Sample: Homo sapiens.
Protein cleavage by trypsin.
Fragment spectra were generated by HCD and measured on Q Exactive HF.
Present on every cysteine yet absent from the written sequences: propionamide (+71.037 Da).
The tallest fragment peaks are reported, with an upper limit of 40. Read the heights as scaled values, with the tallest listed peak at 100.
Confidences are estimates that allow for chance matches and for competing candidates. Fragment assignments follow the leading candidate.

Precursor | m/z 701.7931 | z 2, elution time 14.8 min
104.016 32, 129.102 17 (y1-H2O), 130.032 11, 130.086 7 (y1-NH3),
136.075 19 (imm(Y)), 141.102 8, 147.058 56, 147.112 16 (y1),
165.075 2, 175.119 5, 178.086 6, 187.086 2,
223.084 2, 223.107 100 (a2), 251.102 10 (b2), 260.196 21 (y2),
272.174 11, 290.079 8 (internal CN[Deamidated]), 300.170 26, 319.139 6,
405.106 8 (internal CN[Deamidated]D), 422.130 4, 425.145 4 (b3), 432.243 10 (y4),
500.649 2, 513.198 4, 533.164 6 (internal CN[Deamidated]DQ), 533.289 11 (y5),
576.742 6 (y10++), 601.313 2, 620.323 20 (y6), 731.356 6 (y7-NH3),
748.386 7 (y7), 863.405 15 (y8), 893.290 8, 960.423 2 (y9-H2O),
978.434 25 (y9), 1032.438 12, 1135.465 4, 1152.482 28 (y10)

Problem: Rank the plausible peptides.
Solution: SYCN[Deamidated]DQSTGDIK (99%)

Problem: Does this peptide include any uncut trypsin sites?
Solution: No site was missed.

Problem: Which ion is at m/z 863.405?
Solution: The identity of the m/z 863.405 peak is y8: the last 8 residues (DQSTGDIK), charge 1+.